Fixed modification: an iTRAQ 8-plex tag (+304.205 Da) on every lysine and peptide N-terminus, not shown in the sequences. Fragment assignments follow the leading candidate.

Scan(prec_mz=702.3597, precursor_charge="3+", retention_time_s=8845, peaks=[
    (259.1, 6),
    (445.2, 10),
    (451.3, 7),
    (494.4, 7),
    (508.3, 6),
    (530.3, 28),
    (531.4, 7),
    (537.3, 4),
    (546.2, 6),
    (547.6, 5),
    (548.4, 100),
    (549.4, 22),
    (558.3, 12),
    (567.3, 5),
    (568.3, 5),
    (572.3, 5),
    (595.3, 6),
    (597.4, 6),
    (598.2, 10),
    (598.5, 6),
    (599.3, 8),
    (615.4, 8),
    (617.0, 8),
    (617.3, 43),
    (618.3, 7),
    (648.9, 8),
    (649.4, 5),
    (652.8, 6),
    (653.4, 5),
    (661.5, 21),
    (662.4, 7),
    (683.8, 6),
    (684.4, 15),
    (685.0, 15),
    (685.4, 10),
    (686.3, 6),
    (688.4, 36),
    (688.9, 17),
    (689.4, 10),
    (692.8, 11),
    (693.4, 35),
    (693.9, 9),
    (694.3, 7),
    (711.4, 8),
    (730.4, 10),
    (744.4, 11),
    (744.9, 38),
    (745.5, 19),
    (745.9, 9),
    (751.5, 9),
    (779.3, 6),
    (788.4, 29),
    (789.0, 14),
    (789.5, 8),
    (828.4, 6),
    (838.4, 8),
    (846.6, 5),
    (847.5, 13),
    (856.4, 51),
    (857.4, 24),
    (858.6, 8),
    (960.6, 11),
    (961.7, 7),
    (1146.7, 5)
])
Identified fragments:
y4: 530.3
y5 +S: 617.3
y6 +L: 730.4
b4: 751.5
b8++: 595.3
b9++ +D: 652.8
b10++ +A: 688.4
b11++ +L: 744.9
b12++ +S: 788.4
y5 iso1: 618.3
Best candidate: MLAMPLDLDALSPEER
Chance of being right: 90%
Error: -13.2 ppm | Matched intensity: 24% | Backbone bonds with an ion: 6 of 15 | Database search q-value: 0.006 | Protein match: Mitochondrial ribosomal protein L55 (Predicted), isoform CRA_a (Mrpl55, A6HEY4) | Order taken from the database: M1-M4, P5-L8, P13-R16

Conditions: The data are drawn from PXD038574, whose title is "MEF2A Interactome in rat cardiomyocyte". Biological source: Rattus norvegicus. Experimental condition: strain: Sprague Dawley; material: primary neonatal cardiomyocytes; treatment: anti-Flag immunoprecipitation; medium: DMEM/F12 with 10% fetal bovine serum; mixed conditions: 3 Flag-MEF2A transfected and 3 non-transfected control IPs. Proteins were digested with trypsin. Run on Orbitrap Fusion, fragmented with CID. Fragments were measured at unit resolution, so match them within 0.5 m/z.